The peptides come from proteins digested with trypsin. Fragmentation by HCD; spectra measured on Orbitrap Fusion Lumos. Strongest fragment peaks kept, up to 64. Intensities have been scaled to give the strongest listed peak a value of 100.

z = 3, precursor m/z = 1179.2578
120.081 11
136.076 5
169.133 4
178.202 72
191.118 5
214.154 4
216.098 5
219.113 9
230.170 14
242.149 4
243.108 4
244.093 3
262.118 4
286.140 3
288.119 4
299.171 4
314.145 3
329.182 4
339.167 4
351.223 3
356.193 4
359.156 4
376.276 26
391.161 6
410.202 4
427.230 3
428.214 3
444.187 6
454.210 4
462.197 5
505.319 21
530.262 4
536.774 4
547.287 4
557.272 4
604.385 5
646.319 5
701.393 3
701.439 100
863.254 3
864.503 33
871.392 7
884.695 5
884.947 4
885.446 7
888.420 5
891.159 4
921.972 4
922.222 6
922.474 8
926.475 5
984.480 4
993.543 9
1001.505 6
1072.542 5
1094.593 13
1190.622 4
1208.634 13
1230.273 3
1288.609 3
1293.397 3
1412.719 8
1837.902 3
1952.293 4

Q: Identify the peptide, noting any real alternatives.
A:
- AFAGDIANQLATDAVQIFGGYGFNTEYPVEK[TMT6plex] (99%)

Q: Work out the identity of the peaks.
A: 120.08: imm(F) | 136.08: imm(Y) | 191.12: a2 | 214.15: internal QL-CO | 216.10: internal NT | 219.11: b2 | 230.17: tag ion | 242.15: internal QL | 243.11: internal NQ | 244.09: internal AGD | 262.12: internal FN | 286.14: internal GDI | 288.12: internal ATD | 299.17: internal IAN | 314.15: internal ANQ | 351.22: y4²⁺ | 356.19: internal NQL | 359.16: internal ATDA | 376.28: y1 | 391.16: internal FAGD | 427.23: internal IANQ | 444.19: b5-H2O | 462.20: b5 | 505.32: y2 | 557.27: b6-H2O | 604.39: y3 | 646.32: b7 | 701.44: y4 | 864.50: y5 | 871.39: b9-NH3 | 888.42: b9 | 984.48: b10-NH3 | 993.54: y6 | 1001.51: b10 | 1072.54: b11 | 1094.59: y7 | 1190.62: y8-H2O | 1208.63: y8 | 1288.61: b13 | 1412.72: y10

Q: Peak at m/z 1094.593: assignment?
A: The peak at m/z 1094.593 is assigned to y7, which represents the last 7 residues (TEYPVEK), charge 1+.

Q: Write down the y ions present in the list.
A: y1, y2, y3, y4, y5, y6, y7, y8 and y10.

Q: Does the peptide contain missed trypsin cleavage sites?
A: Zero.

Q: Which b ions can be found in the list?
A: b2, b5, b7, b9, b10, b11 and b13.